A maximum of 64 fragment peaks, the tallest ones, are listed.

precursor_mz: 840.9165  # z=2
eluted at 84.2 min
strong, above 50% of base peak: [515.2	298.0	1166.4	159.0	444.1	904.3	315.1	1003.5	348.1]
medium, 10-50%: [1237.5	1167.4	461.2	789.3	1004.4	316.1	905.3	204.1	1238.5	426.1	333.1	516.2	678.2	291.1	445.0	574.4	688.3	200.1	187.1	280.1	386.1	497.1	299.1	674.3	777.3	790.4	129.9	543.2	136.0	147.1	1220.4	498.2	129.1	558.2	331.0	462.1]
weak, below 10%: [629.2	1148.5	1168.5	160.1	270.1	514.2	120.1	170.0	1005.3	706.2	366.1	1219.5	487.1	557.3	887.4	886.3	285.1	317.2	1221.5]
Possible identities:
#1 (+42.01)-SWQAYVDTNLLGSGK | 0.99
Chemical formula: C75H113N19O25; Mass error: +1.8 ppm; Precursor neutral mass: 1679.818 Da; Residues the ladder does not order: W2-Q3
Marked peaks:
147.1: y1 +K
204.1: y2 +G
291.1: y3 +S
348.1: y4 +G
461.2: y5 +L
574.4: y6 +L
688.3: y7 +N
789.3: y8 +T
904.3: y9 +D
1003.5: y10 +V
1166.4: y11 +Y
1237.5: y12 +A
129.9: b1 +(+42.01)-S
444.1: b3 +WQ
515.2: b4 +A
678.2: b5 +Y
777.3: b6 +V
1220.4: b10
129.1: y1-H2O
187.1: y2-NH3
557.3: y6-NH3
386.1: y8-H2O^2
886.3: y9-H2O
887.4: y9-NH3
1148.5: y11-H2O
1219.5: y12-H2O
674.3: y13-H2O^2
298.0: b2-H2O
426.1: b3-H2O
497.1: b4-H2O
487.1: a4
136.0: immonium Y
159.0: immonium W
445.0: b3 M+1
462.1: y5 M+1
516.2: b4 M+1
790.4: y8 M+1
905.3: y9 M+1
1004.4: y10 M+1
1167.4: y11 M+1
1221.5: b10 M+1
1238.5: y12 M+1

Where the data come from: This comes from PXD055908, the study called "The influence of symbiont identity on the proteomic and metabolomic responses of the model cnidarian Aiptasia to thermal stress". Organism(s): Exaiptasia diaphana. The sample: material: host tissue fraction (symbionts removed). Protein cleavage by trypsin. The fragmentation method was HCD, and the measurements were made on Orbitrap Fusion Lumos. Fragment tolerance: 0.5 m/z.